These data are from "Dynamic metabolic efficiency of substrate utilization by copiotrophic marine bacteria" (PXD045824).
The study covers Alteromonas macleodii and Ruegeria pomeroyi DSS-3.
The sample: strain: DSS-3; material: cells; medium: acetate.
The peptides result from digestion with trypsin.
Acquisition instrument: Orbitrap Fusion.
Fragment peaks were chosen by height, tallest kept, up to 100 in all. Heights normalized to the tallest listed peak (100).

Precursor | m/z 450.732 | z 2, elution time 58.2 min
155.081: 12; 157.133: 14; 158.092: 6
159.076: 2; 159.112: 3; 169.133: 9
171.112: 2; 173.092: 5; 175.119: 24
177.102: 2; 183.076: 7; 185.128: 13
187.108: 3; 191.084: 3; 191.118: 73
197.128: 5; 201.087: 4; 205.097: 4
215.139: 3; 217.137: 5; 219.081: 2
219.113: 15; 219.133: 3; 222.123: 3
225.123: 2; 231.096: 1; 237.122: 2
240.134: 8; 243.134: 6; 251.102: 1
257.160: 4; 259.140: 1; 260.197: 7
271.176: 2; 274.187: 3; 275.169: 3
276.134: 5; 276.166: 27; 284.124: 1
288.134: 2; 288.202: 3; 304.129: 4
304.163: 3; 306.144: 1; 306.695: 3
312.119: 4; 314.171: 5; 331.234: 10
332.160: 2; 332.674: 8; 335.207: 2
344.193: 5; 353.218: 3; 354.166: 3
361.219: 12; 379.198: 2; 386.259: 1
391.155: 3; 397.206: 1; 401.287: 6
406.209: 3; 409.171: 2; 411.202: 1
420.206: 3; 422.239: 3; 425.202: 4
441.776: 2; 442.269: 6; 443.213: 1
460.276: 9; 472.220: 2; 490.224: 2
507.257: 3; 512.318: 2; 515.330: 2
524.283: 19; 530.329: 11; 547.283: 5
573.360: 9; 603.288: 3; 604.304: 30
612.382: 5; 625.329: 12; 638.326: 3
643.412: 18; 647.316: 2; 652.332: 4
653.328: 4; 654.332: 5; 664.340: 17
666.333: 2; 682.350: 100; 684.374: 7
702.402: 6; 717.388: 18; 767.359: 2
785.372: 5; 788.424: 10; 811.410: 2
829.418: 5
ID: AFGTYSVR
Conf.: confident
Formula: C41H61N11O12; Theoretical neutral mass: 899.4501 Da; Cleavages seen: 7 of 7; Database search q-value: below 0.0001; Precursor neutral mass: 899.449 Da
Peak identities: 175.119 = y1; 274.187 = y2; 361.219 = y3; 524.283 = y4; 625.329 = y5; 682.350 = y6; 829.418 = y7; 219.113 = b2; 276.134 = b3; 158.092 = y1-NH3; 257.160 = y2-NH3; 344.193 = y3-NH3; 507.257 = y4-NH3; 304.163 = y5-H2O^2+; 664.340 = y6-H2O; 332.674 = y6-H2O^2+; 811.410 = y7-H2O; 406.209 = y7-H2O^2+; 191.118 = a2; 159.076 = int. GT; 159.112 = int. SV-CO; 177.102 = int. FG-CO; 187.108 = int. SV; 205.097 = int. FG; 251.102 = int. YS; 288.134 = int. FGT-H2O; 306.144 = int. FGT; 409.171 = int. GTYS
Probably mixed in: IAIGGVDTR/2 at m/z 451.26, with 185.128 = b2; 276.166 = y2; 547.283 = y5; 604.304 = y6; 717.388 = y7; 788.424 = y8